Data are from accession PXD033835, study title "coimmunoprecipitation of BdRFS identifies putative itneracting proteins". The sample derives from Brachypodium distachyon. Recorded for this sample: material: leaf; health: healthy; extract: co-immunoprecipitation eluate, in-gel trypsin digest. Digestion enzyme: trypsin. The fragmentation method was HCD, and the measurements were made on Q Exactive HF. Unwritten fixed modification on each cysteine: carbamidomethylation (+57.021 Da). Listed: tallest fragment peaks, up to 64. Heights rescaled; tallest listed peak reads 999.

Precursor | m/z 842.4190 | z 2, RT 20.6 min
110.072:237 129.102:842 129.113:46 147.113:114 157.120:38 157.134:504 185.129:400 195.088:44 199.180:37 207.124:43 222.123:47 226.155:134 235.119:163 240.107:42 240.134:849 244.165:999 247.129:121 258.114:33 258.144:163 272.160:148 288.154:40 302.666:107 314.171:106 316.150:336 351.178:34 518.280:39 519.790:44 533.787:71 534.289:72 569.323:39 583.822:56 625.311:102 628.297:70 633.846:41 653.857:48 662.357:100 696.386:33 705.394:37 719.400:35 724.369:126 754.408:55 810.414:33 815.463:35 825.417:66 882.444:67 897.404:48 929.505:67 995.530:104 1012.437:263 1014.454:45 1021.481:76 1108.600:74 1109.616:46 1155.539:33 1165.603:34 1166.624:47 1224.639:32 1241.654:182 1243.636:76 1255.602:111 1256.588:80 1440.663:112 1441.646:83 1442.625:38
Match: SDLLPHFETDAVDPK (very strong)
Mods: none
Formula: C75H114N18O26
Mass error: +4.9 ppm
Explained intensity: 38%
Backbone bonds with an ion: 7 of 14
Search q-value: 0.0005
Protein match: NAD-dependent epimerase/dehydratase domain-containing protein (LOC100821428, I1IIN2)
Organism: Brachypodium distachyon
Observed mass: 1682.823 Da
Peak identities:
110.072 237 Imm-H
129.102 842 y1-H2O
129.113 46 ?
147.113 114 y1
157.120 38 ?
157.134 504 ?
185.129 400 ?
195.088 44 ?
199.180 37 ?
207.124 43 ?
222.123 47 ?
226.155 134 y2-H2O
235.119 163 ?
240.107 42 ?
240.134 849 ?
244.165 999 y2
247.129 121 ?
258.114 33 ?
258.144 163 ?
272.160 148 ?
288.154 40 a3
302.666 107 ?
314.171 106 ?
316.150 336 b3
351.178 34 ?
518.280 39 ?
519.790 44 ?
533.787 71 ?
534.289 72 ?
569.323 39 ?
583.822 56 ?
625.311 102 ?
628.297 70 y11++
633.846 41 ?
653.857 48 ?
662.357 100 ?
696.386 33 ?
705.394 37 ?
719.400 35 ?
724.369 126 ?
754.408 55 ?
810.414 33 b7
815.463 35 ?
825.417 66 ?
882.444 67 ?
897.404 48 ?
929.505 67 ?
995.530 104 ?
1012.437 263 ?
1014.454 45 ?
1021.481 76 y9
1108.600 74 ?
1109.616 46 ?
1155.539 33 b10
1165.603 34 ?
1166.624 47 ?
1224.639 32 ?
1241.654 182 ?
1243.636 76 ?
1255.602 111 y11
1256.588 80 ?
1440.663 112 b13
1441.646 83 ?
1442.625 38 ?